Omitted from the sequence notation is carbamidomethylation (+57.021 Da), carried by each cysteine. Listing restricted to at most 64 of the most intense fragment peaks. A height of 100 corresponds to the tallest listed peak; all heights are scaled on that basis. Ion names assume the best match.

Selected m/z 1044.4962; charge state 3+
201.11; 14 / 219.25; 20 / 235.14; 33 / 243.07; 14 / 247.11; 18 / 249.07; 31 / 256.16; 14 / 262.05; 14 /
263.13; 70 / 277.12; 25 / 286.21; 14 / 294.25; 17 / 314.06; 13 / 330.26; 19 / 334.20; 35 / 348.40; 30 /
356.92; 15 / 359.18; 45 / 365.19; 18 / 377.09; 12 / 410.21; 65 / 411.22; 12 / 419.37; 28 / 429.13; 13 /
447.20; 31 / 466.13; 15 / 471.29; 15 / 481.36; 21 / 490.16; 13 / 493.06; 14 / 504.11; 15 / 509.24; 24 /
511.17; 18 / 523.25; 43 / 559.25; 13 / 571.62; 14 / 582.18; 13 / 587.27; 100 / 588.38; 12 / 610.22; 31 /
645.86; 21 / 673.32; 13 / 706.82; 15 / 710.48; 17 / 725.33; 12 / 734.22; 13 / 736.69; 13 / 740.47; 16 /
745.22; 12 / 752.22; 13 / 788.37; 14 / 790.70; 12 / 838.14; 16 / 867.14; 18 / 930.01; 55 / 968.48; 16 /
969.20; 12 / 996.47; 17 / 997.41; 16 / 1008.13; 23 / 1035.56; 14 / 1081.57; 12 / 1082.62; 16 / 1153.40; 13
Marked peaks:
262.05: y_2 +DK
359.18: y_3 +P
559.25: y_5 +AE
673.32: y_6 +N
996.47: y_9 +EGH
706.82: y_13++
838.14: y_15++ +FD
930.01: y_17++ +PS
1008.13: y_19++ +GV
1081.57: y_20++ +F
277.12: b_2 +YI
334.20: b_3 +G
447.20: b_4 +I
249.07: a_2
Interpretation: YIGIMMNFFGVPSFDGIFVEGHNAEPDK (0.99)
Modified residues: none; Chemical formula: C145H207N33O41S2; Theoretical neutral mass: 3130.4569 Da; Precursor error: +3.2 ppm; Backbone bonds with an ion: 13 of 27; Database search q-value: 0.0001; Protein match: FMN-dependent NADH:quinone oxidoreductase 2 (azoR2, O32224); Protein positions: 165-192; Precursor neutral mass: 3130.467 Da

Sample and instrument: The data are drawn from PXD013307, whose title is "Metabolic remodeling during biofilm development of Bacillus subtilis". organism=Bacillus subtilis subsp. subtilis NCIB 3610 = ATCC 6051 = DSM 10. Sample conditions: strain: NCIB 3610; material: pellicle biofilm cells; time: 32 h. Proteins were cut into peptides with trypsin. Fragmentation = HCD. Low-resolution MS/MS; allow 0.5 m/z on fragment masses.